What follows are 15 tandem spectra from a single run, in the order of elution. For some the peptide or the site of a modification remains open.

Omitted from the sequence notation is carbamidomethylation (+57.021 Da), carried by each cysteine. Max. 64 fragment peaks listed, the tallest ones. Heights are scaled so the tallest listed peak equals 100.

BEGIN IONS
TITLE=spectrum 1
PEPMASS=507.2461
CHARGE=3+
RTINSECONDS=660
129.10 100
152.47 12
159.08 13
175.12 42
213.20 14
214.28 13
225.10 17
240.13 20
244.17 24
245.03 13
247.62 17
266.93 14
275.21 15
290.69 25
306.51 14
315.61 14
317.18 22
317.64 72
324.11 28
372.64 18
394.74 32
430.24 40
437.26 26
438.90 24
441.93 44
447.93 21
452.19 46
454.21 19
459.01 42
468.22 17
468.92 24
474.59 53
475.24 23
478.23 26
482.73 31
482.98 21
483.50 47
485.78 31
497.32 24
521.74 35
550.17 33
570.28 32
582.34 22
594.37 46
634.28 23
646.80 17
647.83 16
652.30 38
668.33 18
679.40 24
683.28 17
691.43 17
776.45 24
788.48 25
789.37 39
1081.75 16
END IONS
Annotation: 175.12 is y1 | 582.34 is y5 | 679.40 is y6 | 776.45 is y7 | 437.26 is y8(2+) | 485.78 is y9(2+) | 225.10 is b2 | 550.17 is b5 | 324.11 is b6(2+) | 372.64 is b7(2+) | 452.19 is b5-98 | 474.59 is precursor-98(3+)
Proposed peptide: HSS[Phospho]SAPPPPPPGRR
Certainty: possible
Could also be: HSSS[Phospho]APPPPPPGRR (unlikely); HS[Phospho]SSAPPPPPPGRR (unlikely)
The fragments leave the site open.

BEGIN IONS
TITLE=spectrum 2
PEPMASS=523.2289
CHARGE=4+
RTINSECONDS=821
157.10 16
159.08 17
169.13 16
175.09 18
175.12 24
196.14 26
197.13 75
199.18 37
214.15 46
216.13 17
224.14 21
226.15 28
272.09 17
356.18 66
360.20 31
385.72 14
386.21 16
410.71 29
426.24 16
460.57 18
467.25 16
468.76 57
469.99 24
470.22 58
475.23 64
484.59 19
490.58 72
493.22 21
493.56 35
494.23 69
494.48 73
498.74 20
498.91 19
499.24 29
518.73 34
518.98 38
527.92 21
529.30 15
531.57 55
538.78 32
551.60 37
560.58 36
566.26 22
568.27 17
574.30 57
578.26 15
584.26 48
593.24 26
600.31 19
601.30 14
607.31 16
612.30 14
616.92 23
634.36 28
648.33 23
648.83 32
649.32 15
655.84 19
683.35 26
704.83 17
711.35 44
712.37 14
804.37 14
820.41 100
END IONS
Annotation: 175.12 is y1 | 360.20 is y3 | 475.23 is y4 | 574.30 is y5 | 711.35 is y6 | 356.18 is y6(2+) | 468.76 is y8(2+) | 704.83 is y12(2+) | 470.22 is y12(3+) | 593.24 is y15(3+) | 616.92 is y16(3+) | 538.78 is y10-98(2+) | 607.31 is y11-98(2+) | 655.84 is y12-98(2+) | 224.14 is b2-18 | 584.26 is b6-98 | 214.15 is a2 | 498.74 is precursor-98(4+) | 518.73 is precursor-18(4+) | 518.98 is precursor-17(4+)
Proposed peptide: QIASDS[Phospho]PHAS[Phospho]PKHVDANR
Certainty: likely
Could also be: QIAS[Phospho]DSPHAS[Phospho]PKHVDANR (unlikely)
The fragments leave the site open.

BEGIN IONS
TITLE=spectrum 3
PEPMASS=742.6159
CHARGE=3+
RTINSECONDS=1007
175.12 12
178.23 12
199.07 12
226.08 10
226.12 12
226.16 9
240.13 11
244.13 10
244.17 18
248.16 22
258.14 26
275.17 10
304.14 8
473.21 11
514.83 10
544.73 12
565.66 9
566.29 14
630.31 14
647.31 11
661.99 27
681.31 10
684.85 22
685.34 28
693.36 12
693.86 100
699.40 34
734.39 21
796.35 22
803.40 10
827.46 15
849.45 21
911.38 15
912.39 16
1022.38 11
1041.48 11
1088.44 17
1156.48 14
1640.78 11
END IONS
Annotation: 275.17 is y2 | 566.29 is y4 | 681.31 is y5 | 796.35 is y6 | 258.14 is y2-17 | 1088.44 is b10-98 | 544.73 is b10-98(2+)
Proposed peptide: KSLDSDES[Phospho]EDEDDDYQQK
Certainty: unlikely
Could also be: KSLDS[Phospho]DESEDEDDDYQQK (unlikely); KS[Phospho]LDSDESEDEDDDYQQK (unlikely)
The fragments leave the site open.

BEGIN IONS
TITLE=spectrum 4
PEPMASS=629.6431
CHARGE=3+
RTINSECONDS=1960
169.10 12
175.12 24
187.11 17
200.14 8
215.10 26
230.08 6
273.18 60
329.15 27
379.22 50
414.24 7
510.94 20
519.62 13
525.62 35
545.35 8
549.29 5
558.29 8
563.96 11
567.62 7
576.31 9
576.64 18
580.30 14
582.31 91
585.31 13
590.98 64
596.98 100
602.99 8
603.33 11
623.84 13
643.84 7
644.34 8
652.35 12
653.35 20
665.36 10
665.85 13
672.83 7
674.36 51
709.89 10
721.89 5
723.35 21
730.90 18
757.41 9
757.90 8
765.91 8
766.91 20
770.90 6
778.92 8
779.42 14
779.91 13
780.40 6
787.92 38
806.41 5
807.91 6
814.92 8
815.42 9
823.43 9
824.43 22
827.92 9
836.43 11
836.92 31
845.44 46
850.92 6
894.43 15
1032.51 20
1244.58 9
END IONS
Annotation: 175.12 is y1 | 545.35 is y4 | 273.18 is y4(2+) | 379.22 is y6(2+) | 672.83 is y10(2+) | 723.35 is y11(2+) | 894.43 is y14(2+) | 215.10 is b2 | 329.15 is b3 | 623.84 is y10-98(2+) | 674.36 is y11-98(2+) | 730.90 is y12-98(2+) | 787.92 is y13-98(2+) | 845.44 is y14-98(2+) | 1032.51 is b9-98 | 1244.58 is b11-98 | 807.91 is b14-98(2+) | 187.11 is a2 | 596.98 is precursor-98(3+) | 230.08 is internal DN
Proposed peptide: VDNLTYRTS[Phospho]PDTLRR
Certainty: probable
Could also be: VDNLTYRT[Phospho]SPDTLRR (unlikely)
The fragments leave the site open.
Modifications: phosphorylation on S9

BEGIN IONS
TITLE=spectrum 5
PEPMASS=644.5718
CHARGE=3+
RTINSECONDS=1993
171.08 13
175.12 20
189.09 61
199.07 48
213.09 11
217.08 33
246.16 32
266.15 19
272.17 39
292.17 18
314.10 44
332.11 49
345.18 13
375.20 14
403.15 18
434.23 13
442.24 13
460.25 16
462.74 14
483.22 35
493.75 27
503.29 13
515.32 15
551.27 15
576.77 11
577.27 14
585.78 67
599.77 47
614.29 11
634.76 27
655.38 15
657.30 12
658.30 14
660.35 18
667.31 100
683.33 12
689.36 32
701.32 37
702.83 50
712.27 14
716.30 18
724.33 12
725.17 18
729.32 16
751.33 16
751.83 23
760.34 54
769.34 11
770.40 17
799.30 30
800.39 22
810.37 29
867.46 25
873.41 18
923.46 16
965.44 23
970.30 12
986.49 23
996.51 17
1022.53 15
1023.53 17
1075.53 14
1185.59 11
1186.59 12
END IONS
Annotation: 175.12 is y1 | 246.16 is y2 | 375.20 is y3 | 503.29 is y4 | 689.36 is y6 | 345.18 is y6(2+) | 217.08 is b2 | 332.11 is b3 | 403.15 is b4 | 873.41 is y8-98 | 986.49 is y9-98 | 493.75 is y9-98(2+) | 551.27 is y10-98(2+) | 634.76 is y11-98(2+) | 716.30 is y12-98(2+) | 199.07 is b2-18 | 314.10 is b3-18 | 189.09 is a2
Proposed peptide: DTDAYS[Phospho]DLS[Phospho]DGEKEAR
Certainty: probable
Modifications: phosphorylation on S6 and phosphorylation on S9

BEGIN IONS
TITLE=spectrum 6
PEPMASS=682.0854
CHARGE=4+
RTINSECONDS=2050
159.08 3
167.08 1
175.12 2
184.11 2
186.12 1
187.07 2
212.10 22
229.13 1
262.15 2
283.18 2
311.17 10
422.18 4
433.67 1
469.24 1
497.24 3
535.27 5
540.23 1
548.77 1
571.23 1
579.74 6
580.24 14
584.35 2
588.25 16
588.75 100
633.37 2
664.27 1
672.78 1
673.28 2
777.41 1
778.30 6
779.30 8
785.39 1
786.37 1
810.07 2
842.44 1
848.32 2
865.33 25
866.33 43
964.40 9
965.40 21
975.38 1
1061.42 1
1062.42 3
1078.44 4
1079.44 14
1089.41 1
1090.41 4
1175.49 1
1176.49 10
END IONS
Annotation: 785.39 is y20-98(2+) | 229.13 is a2
Proposed peptide: QQSLSKEGSIGGSGGSGGGGGGGLKPS[Phospho]ITK
Certainty: unlikely
Could also be: QQSLSKEGSIGGSGGSGGGGGGGLKPSIT[Phospho]K (unlikely); QQSLSKEGSIGGSGGS[Phospho]GGGGGGGLKPSITK (unlikely); QQSLSKEGSIGGS[Phospho]GGSGGGGGGGLKPSITK (unlikely)
The fragments leave the site open.

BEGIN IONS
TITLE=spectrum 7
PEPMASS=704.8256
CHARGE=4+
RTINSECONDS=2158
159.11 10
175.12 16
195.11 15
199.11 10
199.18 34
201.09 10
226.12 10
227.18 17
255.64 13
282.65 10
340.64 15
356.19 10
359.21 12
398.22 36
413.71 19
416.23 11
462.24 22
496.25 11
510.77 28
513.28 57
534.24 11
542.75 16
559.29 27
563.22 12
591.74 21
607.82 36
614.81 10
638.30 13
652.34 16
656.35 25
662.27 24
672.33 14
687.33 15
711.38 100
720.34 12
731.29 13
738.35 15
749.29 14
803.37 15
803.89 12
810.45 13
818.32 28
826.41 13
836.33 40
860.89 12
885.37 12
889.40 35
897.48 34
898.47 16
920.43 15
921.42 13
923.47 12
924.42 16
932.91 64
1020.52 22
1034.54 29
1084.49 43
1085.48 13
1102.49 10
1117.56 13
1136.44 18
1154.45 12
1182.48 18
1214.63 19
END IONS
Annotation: 175.12 is y1 | 826.41 is y8 | 413.71 is y8(2+) | 923.47 is y9 | 462.24 is y9(2+) | 1020.52 is y10 | 510.77 is y10(2+) | 559.29 is y11(2+) | 1214.63 is y12 | 607.82 is y12(2+) | 656.35 is y13(2+) | 563.22 is b10-18(2+)
Proposed peptide: HS[Phospho]YPGSHPAEPPAPPPPPPTHEGLGGR
Certainty: possible
Could also be: HSY[Phospho]PGSHPAEPPAPPPPPPTHEGLGGR (unlikely); HSYPGS[Phospho]HPAEPPAPPPPPPTHEGLGGR (unlikely)
The fragments leave the site open.

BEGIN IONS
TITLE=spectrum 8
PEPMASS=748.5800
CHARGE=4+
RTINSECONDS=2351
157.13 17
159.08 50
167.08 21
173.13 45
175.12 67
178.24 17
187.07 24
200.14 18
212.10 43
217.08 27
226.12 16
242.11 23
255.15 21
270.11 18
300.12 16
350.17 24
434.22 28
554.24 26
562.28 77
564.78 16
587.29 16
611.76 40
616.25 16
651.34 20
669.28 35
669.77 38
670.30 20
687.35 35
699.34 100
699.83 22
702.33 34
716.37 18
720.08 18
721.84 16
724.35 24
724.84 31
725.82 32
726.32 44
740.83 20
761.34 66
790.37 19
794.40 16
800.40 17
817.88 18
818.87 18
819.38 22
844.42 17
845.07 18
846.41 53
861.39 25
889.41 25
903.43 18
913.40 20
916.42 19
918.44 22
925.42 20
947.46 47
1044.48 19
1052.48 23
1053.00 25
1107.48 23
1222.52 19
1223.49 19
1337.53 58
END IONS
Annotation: 175.12 is y1 | 434.22 is y3 | 562.28 is y4 | 699.34 is y5 | 350.17 is y5(2+) | 846.41 is y6 | 947.46 is y7 | 1107.48 is y8 | 554.24 is y8(2+) | 1222.52 is y9 | 611.76 is y9(2+) | 1337.53 is y10 | 669.28 is y10(2+) | 725.82 is y11(2+) | 761.34 is y12(2+) | 817.88 is y13(2+) | 861.39 is y14(2+) | 925.42 is y15(2+) | 159.08 is b2 | 790.37 is b8 | 916.42 is y15-18(2+) | 1052.48 is y18-98(2+) | 212.10 is b3-18 | 818.87 is b16-18(2+) | 819.38 is b16-17(2+) | 187.07 is internal AD | 669.77 is y10(2+) isotope | 726.32 is y11(2+) isotope
Proposed peptide: GTADETSKS[Phospho]GKQSIAIDDCTFHQCVR
Certainty: possible
Could also be: GTADETS[Phospho]KSGKQSIAIDDCTFHQCVR (unlikely); GTADET[Phospho]SKSGKQSIAIDDCTFHQCVR (unlikely)
The fragments leave the site open.

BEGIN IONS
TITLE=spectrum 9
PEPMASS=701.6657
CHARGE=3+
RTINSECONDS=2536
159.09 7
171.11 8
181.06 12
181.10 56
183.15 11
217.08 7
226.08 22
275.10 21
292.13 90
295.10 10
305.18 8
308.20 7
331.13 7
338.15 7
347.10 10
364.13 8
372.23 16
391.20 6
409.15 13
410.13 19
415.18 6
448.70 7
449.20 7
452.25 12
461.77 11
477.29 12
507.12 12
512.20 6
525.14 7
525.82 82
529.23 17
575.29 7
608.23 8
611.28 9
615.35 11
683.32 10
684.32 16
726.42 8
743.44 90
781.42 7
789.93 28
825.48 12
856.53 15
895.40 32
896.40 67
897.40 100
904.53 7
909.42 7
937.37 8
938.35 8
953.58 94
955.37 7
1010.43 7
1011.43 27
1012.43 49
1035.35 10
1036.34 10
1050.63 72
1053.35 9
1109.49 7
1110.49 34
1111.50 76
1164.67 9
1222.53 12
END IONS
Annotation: 743.44 is y6 | 372.23 is y6(2+) | 856.53 is y7 | 953.58 is y8 | 477.29 is y8(2+) | 1050.63 is y9 | 525.82 is y9(2+) | 1164.67 is y10 | 789.93 is y14(2+) | 525.14 is b4 | 1053.35 is b9 | 726.42 is y6-17 | 781.42 is y14-17(2+) | 226.08 is b2-17 | 507.12 is b4-18 | 955.37 is b9-98 | 1035.35 is b9-18 | 1036.34 is b9-17 | 308.20 is internal PPL | 331.13 is internal SEN | 415.18 is internal PTSE | 529.23 is internal PTSEN
Proposed peptide: QNS[Phospho]DPTSENPPLPTRIEK
Certainty: probable
Modifications: phosphorylation on S3
Likely interfering peptide: YQVDPDACFSAK, charge 2, m/z 700.81; its peaks: 292.13 is b2 | 305.18 is y3 | 391.20 is b3 | 452.25 is y4 | 683.32 is y6 | 895.40 is y8 | 1010.43 is y9 | 1109.49 is y10

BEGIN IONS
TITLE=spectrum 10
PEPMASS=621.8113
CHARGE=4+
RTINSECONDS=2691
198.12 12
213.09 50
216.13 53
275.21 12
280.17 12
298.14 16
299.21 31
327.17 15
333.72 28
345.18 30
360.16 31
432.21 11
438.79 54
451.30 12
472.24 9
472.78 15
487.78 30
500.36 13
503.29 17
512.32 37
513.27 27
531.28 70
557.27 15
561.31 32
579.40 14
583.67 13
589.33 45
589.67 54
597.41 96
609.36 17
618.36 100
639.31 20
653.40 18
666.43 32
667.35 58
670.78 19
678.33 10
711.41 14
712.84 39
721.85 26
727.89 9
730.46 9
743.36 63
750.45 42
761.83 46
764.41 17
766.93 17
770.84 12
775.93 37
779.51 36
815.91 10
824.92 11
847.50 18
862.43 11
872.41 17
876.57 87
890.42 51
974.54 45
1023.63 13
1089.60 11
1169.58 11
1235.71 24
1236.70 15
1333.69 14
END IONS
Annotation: 653.40 is y6 | 750.45 is y7 | 847.50 is y8 | 472.78 is y9(2+) | 670.78 is b11(2+) | 770.84 is b13(2+) | 557.27 is b10-98(2+) | 678.33 is b12-98(2+) | 721.85 is b13-98(2+) | 761.83 is b13-18(2+)
Proposed peptide: TGIRTDS[Phospho]REDEISPPPPNPVVK
Certainty: unlikely
Could also be: TGIRT[Phospho]DSREDEISPPPPNPVVK (unlikely); T[Phospho]GIRTDSREDEISPPPPNPVVK (unlikely)
The fragments leave the site open.

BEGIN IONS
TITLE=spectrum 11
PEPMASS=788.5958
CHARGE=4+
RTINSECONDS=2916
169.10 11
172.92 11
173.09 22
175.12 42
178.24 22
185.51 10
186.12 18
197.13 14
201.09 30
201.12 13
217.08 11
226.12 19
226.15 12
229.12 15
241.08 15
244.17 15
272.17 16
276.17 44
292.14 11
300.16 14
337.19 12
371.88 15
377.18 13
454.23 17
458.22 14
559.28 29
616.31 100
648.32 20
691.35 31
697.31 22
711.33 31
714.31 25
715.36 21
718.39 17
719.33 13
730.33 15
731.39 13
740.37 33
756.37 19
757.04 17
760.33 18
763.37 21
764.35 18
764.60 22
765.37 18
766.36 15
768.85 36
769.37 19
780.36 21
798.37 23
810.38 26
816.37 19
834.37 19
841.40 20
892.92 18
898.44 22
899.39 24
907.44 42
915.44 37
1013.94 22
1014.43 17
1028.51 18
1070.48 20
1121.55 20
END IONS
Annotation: 175.12 is y1 | 276.17 is y2 | 559.28 is y5 | 616.31 is y6 | 377.18 is y7(2+) | 810.38 is y8 | 907.44 is y9 | 454.23 is y9(2+) | 760.33 is y14(2+) | 201.09 is b2 | 300.16 is b3 | 816.37 is b8 | 915.44 is b9 | 458.22 is b9(2+) | 1028.51 is b10 | 292.14 is b6-17(2+) | 711.33 is b7-18 | 798.37 is b8-18 | 173.09 is a2
Proposed peptide: AEVGKDESVITEEMNGKEMS[Phospho]PGHGPGETR
Certainty: probable
Modifications: phosphorylation on S20

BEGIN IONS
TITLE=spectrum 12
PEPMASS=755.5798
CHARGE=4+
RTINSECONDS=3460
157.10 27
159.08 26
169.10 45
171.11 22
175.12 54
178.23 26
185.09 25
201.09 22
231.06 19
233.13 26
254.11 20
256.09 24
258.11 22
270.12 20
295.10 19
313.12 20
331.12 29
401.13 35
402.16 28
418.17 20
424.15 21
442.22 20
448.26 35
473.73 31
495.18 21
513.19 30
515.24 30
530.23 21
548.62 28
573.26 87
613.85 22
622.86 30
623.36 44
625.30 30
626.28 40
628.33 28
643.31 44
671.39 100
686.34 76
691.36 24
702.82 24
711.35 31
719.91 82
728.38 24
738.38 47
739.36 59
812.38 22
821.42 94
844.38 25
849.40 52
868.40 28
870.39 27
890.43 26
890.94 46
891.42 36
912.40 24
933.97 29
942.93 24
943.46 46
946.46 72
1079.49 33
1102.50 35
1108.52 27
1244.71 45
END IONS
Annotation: 175.12 is y1 | 573.26 is y4 | 686.34 is y5 | 849.40 is y6 | 946.46 is y7 | 473.73 is y7(2+) | 821.42 is y13(2+) | 159.08 is b2 | 256.09 is b3-18
Proposed peptide: ASDSGPSSSSSSSSS[Phospho]PPRTPFPYITCHR
Certainty: unlikely
Could also be: ASDSGPS[Phospho]SSSSSSSSPPRTPFPYITCHR (unlikely); ASDSGPSSS[Phospho]SSSSSSPPRTPFPYITCHR (unlikely); ASDSGPSS[Phospho]SSSSSSSPPRTPFPYITCHR (unlikely)
The fragments leave the site open.

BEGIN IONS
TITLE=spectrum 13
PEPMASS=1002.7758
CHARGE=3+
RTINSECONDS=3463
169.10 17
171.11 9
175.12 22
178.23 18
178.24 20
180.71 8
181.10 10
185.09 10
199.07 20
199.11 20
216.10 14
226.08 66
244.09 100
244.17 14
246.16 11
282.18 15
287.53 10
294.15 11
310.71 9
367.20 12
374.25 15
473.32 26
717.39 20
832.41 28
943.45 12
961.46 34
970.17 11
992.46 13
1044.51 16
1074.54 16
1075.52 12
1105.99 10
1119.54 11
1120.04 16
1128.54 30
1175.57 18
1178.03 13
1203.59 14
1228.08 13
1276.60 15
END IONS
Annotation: 175.12 is y1 | 246.16 is y2 | 374.25 is y3 | 473.32 is y4 | 717.39 is y6 | 832.41 is y7 | 961.46 is y8 | 1074.54 is y9 | 1175.57 is y10 | 244.09 is b2 | 943.45 is y8-18 | 1178.03 is y21-17(2+) | 1276.60 is y23-98(2+) | 226.08 is b2-18 | 216.10 is a2 | 169.10 is internal PA | 282.18 is internal PAL
Proposed peptide: ENIPT[Phospho]PALESTES[Phospho]SNTTIEDEDVKAR
Certainty: unlikely
Could also be: ENIPT[Phospho]PALESTESS[Phospho]NTTIEDEDVKAR (unlikely); ENIPT[Phospho]PALES[Phospho]TESSNTTIEDEDVKAR (unlikely); ENIPT[Phospho]PALEST[Phospho]ESSNTTIEDEDVKAR (unlikely)
The fragments leave the site open.

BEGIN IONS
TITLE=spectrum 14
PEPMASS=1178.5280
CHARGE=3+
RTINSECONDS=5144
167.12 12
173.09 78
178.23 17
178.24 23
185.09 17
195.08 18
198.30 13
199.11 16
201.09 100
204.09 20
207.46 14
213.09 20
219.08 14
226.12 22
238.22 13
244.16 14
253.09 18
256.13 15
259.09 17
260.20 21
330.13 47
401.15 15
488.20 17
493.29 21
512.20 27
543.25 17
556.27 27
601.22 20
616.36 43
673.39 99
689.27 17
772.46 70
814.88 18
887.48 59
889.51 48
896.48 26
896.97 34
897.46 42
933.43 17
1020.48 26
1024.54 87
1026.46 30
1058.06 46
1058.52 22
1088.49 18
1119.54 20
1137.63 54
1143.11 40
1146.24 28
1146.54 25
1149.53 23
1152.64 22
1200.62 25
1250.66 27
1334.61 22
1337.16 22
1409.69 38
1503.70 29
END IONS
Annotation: 260.20 is y2 | 616.36 is y6 | 673.39 is y7 | 772.46 is y8 | 887.48 is y9 | 1024.54 is y10 | 1137.63 is y11 | 201.09 is b2 | 330.13 is b3 | 488.20 is b5 | 601.22 is b6-18 | 173.09 is a2 | 219.08 is internal MS | 253.09 is internal HD | 259.09 is internal EE
Proposed peptide: AEETGMSSEDDGLPRS[Phospho]PPEMSLLHDVGPGTTIK
Certainty: possible
Could also be: AEETGMSS[Phospho]EDDGLPRSPPEMSLLHDVGPGTTIK (unlikely); AEETGMS[Phospho]SEDDGLPRSPPEMSLLHDVGPGTTIK (unlikely); AEETGMSSEDDGLPRSPPEMS[Phospho]LLHDVGPGTTIK (unlikely)
The fragments leave the site open.

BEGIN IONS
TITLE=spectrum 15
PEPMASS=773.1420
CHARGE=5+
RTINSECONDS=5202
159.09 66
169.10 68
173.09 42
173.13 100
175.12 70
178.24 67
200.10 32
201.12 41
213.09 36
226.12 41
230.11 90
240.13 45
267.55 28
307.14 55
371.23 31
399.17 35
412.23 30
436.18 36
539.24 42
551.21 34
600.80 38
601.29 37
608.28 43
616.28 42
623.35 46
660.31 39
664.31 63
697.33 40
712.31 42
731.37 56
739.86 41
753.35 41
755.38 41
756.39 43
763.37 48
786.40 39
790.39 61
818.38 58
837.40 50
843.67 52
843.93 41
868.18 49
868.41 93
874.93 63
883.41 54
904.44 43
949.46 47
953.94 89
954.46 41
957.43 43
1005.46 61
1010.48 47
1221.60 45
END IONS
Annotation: 307.14 is y2 | 436.18 is y3 | 551.21 is y4 | 664.31 is y5 | 763.37 is y6 | 949.46 is y8 | 600.80 is y10(2+) | 753.35 is y13(2+) | 230.11 is b2 | 213.09 is b2-17
Proposed peptide: TQS[Phospho]IYDDKNHRESNSNQCVYAAHNSVVIDECK
Certainty: unlikely
Could also be: TQSIYDDKNHRES[Phospho]NSNQCVYAAHNSVVIDECK (unlikely); TQSIYDDKNHRESNS[Phospho]NQCVYAAHNSVVIDECK (unlikely); TQSIY[Phospho]DDKNHRESNSNQCVYAAHNSVVIDECK (unlikely)
The fragments leave the site open.

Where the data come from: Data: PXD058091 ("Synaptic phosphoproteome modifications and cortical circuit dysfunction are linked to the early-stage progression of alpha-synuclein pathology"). The analysed material came from Mus musculus. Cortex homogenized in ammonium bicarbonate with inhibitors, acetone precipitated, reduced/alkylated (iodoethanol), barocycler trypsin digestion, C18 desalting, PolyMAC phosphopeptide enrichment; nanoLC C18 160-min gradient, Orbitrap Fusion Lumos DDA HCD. Experimental condition: strain: C57; material: sensorimotor cortex homogenate; treatment: monomeric alpha-synuclein (control); time: 3 months post-injection; extract: phosphopeptide enrichment (PolyMAC). Proteins were cut into peptides with trypsin. Instrument used: Orbitrap Fusion Lumos. Fragmentation used: HCD.